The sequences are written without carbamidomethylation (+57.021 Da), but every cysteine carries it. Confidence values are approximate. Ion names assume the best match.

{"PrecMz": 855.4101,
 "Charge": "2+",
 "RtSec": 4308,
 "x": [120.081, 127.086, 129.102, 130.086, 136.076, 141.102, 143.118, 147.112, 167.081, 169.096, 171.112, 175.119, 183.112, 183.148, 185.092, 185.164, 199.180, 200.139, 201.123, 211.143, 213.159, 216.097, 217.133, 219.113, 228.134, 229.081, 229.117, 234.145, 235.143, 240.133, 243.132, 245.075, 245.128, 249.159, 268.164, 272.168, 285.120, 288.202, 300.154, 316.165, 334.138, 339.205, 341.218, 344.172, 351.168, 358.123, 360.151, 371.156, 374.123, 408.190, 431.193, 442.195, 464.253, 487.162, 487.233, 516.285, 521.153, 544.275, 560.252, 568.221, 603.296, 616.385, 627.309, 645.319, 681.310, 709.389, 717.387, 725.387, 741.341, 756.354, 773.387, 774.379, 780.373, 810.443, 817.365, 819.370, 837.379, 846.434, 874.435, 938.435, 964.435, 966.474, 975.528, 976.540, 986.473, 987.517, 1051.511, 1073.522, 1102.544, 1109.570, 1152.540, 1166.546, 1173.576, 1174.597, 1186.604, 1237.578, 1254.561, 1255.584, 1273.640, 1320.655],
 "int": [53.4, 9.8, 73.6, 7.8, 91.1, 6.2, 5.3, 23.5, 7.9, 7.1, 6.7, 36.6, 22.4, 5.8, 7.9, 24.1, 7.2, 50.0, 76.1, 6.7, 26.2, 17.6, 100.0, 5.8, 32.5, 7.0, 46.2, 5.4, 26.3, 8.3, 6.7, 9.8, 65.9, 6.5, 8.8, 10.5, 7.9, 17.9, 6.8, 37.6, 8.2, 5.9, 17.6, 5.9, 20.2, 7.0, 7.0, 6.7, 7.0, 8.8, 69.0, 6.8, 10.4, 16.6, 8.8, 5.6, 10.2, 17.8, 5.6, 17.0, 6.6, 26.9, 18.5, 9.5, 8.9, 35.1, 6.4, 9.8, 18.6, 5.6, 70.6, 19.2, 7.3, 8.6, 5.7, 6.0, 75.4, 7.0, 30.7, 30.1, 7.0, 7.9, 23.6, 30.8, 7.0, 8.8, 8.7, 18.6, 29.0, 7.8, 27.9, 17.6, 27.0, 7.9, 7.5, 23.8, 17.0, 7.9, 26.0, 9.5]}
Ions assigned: 120.081 -> imm(F); 129.102 -> y1-18; 130.086 -> y1-17; 147.112 -> y1; 201.123 -> a2; 229.117 -> b2; 300.154 -> int ADL; 316.165 -> int PFA; 334.138 -> y3-17; 351.168 -> y3; 431.193 -> int PFAD; 464.253 -> y4; 544.275 -> b5; 645.319 -> int PFADLT; 773.387 -> y7-64; 819.370 -> y7-18; 837.379 -> y7; 874.435 -> y8-64; 938.435 -> y8; 987.517 -> y9-64; 1051.511 -> y9; 1102.544 -> y10-64; 1166.546 -> y10; 1173.576 -> y11-64; 1237.578 -> y11
Peptide: EVPFADLTPM(ox)EIGM(ox)K, 99%
PTMs: oxidation on M10 and oxidation on M14
Elemental formula: C75H120N16O25S2
Bond coverage: 9 of 14
Source protein: Protein kinase domain-containing protein (DPMN_108067, A0A9D4K8C6)
Protein's organism: Dreissena polymorpha
Precursor neutral mass: 1708.806 Da
Order not shown by the fragments: E1-V2, P3-F4, P9-E11, G13-M14

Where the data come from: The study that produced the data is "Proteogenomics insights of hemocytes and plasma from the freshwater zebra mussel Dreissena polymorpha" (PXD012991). Organism of origin: Dreissena polymorpha. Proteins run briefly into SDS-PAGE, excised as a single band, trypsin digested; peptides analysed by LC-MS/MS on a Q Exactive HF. The protein sample was treated with trypsin for digestion.